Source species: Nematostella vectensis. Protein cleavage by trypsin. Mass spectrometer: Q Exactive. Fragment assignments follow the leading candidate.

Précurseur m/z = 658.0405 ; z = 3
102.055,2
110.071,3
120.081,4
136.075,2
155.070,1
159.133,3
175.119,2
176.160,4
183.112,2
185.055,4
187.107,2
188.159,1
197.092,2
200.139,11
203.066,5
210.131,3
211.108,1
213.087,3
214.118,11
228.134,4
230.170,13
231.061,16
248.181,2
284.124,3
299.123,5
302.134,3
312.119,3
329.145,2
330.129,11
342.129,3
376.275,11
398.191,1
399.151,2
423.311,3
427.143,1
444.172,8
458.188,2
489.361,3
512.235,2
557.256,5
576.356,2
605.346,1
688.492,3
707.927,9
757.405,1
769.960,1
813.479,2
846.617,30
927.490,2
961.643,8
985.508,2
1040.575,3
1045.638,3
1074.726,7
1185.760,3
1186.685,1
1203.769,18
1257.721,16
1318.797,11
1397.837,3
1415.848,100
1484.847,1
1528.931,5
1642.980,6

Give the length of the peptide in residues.
A total of 13 residues.

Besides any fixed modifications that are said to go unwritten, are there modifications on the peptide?
Yes, namely a TMT 6/10/11-plex tag on K11 and a TMT 6/10/11-plex tag on K13.

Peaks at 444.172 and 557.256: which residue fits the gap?
Here the gap is 113.084, a match for leucine or isoleucine (L/I) with its residue mass of 113.084.

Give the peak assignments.
376.275 -> y1 +K(tmt) | 489.361 -> y2 +L | 846.617 -> y3 +K(tmt) | 961.643 -> y4 +D | 1074.726 -> y5 +L | 1203.769 -> y6 +E | 1318.797 -> y7 +D | 1415.848 -> y8 +P | 1528.931 -> y9 +L | 1642.980 -> y10 +N | 231.061 -> b2 +DD | 330.129 -> b3 +V | 444.172 -> b4 +N | 557.256 -> b5 +L | 1185.760 -> y6-H2O | 1397.837 -> y8-H2O | 813.479 -> y10-NH3++ | 312.119 -> b3-H2O | 427.143 -> b4-NH3 | 203.066 -> a2 | 302.134 -> a3 | 200.139 -> int. NL-CO | 213.087 -> int. PD | 214.118 -> int. VN | 228.134 -> int. NL | 329.145 -> int. DVN | 342.129 -> int. PDE | 102.055 -> imm(E) | 230.170 -> whole tag

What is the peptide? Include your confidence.
DDVNLPDELDK(tmt)LK(tmt) (99%)

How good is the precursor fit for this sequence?
Compared with the calculated m/z (658.0383), the error amounts to +3.4 ppm.